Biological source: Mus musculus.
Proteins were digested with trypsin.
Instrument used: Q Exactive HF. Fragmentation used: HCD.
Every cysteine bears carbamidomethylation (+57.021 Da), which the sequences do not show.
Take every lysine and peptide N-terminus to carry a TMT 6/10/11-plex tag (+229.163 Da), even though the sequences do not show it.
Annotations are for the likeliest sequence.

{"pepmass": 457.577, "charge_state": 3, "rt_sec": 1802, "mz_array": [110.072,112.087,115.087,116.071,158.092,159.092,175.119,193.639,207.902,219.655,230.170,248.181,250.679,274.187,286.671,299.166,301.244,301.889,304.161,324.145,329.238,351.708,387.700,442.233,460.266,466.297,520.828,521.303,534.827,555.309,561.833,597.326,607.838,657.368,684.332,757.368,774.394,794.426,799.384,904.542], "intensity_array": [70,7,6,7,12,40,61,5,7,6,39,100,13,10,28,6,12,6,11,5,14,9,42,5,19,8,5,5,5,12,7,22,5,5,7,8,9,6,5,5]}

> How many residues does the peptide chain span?
9 amino acid residues.

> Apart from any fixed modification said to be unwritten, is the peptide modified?
Nope.

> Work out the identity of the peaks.
110.072 → H immonium
112.087 → R-NH3 immonium
158.092 → y1-NH3
159.092 → W immonium
175.119 → y1
193.639 → b1 2+
230.170 → whole tag
274.187 → y2
286.671 → b3 2+
299.166 → y4 2+
324.145 → internal HW
387.700 → b5 2+
460.266 → y3
555.309 → b3-NH3
597.326 → y4
757.368 → b5-NH3
774.394 → b5
799.384 → y6

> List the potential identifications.
RADSDHWVR (confidence 99%)